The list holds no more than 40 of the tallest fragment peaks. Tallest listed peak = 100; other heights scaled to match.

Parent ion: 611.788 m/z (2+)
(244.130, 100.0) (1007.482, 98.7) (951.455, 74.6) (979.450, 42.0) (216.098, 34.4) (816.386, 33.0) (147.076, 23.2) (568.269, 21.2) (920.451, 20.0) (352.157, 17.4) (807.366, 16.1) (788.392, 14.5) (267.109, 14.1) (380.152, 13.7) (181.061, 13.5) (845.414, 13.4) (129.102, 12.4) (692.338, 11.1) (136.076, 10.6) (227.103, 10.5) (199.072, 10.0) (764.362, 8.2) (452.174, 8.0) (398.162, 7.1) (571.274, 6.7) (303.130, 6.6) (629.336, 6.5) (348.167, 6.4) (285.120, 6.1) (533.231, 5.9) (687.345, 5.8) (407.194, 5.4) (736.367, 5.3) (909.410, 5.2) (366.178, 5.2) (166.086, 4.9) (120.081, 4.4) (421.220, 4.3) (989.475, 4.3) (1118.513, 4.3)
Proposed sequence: SQSLDREYPQ (99%)
Modifications: none
Formula: C51H79N15O20
Calculated monoisotopic mass: 1221.5626 Da
Explained intensity: 77%
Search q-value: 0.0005
Taxon: Caenorhabditis elegans
Neutral mass: 1221.561 Da
Specificity: one end was not made by the enzyme
Residues whose order the peaks leave open: none
Peaks accounted for: 136.076 -> Y immonium | 147.076 -> y(1) | 199.072 -> b(2)-NH3 | 216.098 -> b(2) | 227.103 -> y(2)-NH3 | 244.130 -> y(2) | 285.120 -> b(3)-H2O | 303.130 -> b(3) | 407.194 -> y(3) | 568.269 -> y(9)^2 | 687.345 -> b(6) | 692.338 -> y(5) | 788.392 -> a(7) | 807.366 -> y(6) | 816.386 -> b(7) | 920.451 -> y(7) | 951.455 -> a(8) | 979.450 -> b(8) | 989.475 -> y(8)-H2O | 1007.482 -> y(8) | 1118.513 -> y(9)-NH3

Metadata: This sample is of Caenorhabditis elegans origin. Sample details: strain: syp-4::ha(ie29); gfp::cosa-1(meIs8); genotype: HA-tagged SYP-4, GFP-tagged COSA-1; material: meiotic nuclei from germline; time: young adult (48 hours after L1); medium: peptone-enriched nematode growth medium with E. coli OP50; treatment: bait: anti-HA antibody (SYP-4::HA); extract: anti-HA immunoprecipitation, in-gel digestion. Digestion enzyme: chymotrypsin.